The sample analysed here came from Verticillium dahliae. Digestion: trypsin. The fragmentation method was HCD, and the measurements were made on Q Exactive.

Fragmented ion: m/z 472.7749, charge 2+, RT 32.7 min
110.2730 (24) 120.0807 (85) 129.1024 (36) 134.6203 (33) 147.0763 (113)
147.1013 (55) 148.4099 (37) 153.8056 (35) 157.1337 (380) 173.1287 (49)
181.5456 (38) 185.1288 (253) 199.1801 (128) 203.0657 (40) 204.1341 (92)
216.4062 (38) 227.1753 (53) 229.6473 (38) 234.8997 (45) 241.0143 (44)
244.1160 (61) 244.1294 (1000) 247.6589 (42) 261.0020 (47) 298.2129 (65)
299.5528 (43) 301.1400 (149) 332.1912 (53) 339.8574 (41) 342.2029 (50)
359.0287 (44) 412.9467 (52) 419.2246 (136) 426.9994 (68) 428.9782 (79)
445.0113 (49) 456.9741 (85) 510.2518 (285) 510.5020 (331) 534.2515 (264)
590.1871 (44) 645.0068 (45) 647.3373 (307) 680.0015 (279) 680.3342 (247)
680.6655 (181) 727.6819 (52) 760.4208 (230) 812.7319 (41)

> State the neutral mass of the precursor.
The neutral mass is 943.535 Da, from (m/z − 1.00728) × 2.

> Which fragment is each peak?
{"y2": 204.1341, "y3": 332.1912, "y4": 419.2246, "y5": 534.2515, "y6": 647.3373, "y7": 760.4208, "b2": 185.1288, "b3": 298.2129, "y1-18": 129.1024, "a2": 157.1337, "internal-ILN[Deamidated]": 342.2029}

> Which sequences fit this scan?
ALILN[Deamidated]SQGK
Reliability: 99%

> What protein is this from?
Uncharacterized protein (BJF96_g5163, A0A2J8C3F8), residues 50 to 58; number of other genes with the same peptide: 1.

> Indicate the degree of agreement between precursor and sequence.
Calc. m/z 472.7742, error +1.5 ppm.

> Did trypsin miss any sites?
None present.